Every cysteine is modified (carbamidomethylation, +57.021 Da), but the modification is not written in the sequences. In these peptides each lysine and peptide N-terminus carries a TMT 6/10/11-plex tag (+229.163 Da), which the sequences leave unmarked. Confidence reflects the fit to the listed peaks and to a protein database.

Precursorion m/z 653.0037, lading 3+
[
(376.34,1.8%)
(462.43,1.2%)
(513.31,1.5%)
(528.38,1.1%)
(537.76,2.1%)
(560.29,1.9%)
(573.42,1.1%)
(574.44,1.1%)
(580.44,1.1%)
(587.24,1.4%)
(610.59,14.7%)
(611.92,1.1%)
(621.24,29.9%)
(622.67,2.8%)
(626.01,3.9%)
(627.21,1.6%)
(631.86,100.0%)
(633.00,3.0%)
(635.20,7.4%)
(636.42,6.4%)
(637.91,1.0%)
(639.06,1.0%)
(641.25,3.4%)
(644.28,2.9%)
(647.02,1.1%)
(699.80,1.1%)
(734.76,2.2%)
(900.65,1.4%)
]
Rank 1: RPM(ox)SAYM(ox)LWLNASR (60%)
Measured neutral mass: 1955.989 Da
Assigned peaks:
621.24 → y10²⁺

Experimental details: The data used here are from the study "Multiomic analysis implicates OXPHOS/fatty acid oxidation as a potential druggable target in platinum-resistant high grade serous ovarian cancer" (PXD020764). Organism(s): Homo sapiens. Paired high grade serous ovarian cancer cell lines taken from three patients before and after acquiring platinum resistance were treated with carboplatin (8 and 24 hours) or vehicle, in biological triplicate, and profiled by multiomics to find pathways linked to resistance. These runs are the acetylome of the cell lines, multiplexed as six TMT-10plex groups, each with a pooled bridge channel. Sample conditions: material: cells; health: high grade serous ovarian cancer; extract: acetyl-lysine peptide enrichment (acetylome); multiplexed conditions: cell line pairs (platinum-sensitive and resistant), carboplatin 8 h, 24 h or vehicle, plus bridge channel. Protease for the digest: trypsin. Instrument: Orbitrap Fusion; fragmentation: CID. Fragment masses are of low resolution, good to about 0.5 m/z.